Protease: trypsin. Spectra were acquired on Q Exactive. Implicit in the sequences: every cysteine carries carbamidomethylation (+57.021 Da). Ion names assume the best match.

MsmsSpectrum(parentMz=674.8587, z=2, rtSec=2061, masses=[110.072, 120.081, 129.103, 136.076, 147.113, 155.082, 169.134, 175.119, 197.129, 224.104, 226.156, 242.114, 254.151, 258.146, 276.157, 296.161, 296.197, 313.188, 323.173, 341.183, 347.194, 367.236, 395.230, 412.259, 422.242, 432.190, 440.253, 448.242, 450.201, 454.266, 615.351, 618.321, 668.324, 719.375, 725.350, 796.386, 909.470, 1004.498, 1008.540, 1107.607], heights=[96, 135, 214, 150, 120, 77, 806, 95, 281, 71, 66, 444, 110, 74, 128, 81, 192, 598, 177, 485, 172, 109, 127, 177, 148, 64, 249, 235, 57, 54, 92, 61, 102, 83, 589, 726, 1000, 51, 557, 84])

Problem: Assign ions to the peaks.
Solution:
147.113,y1
276.157,y2
347.194,y3
448.242,y4
668.324,y6
725.350,y7
796.386,y8
909.470,y9
1008.540,y10
1107.607,y11
242.114,b3
341.183,b4
440.253,b5
129.103,y1-H2O
258.146,y2-H2O
224.104,b3-H2O
323.173,b4-H2O
422.242,b5-H2O
313.188,a4
412.259,a5
155.082,internal GP
169.134,internal PV-CO
197.129,internal PV
254.151,internal GPV
296.197,internal PVV
136.076,imm. Y

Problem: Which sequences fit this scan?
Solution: SGPVVLAGGYTAEK
How sure: 0.99

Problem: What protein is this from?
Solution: mRNA-dihydrouridine synthase DUS3 (FUG_LOCUS211493, A0A4E9ECL9, Gibberella zeae), residues 735 to 748 (other genes whose proteins hold it: 1).

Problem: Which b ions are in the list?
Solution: b3, b4 and b5.

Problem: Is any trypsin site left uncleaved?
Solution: No missed cleavages.

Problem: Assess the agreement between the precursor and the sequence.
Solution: m/z calculated: 674.8590. Resulting error: -0.4 ppm.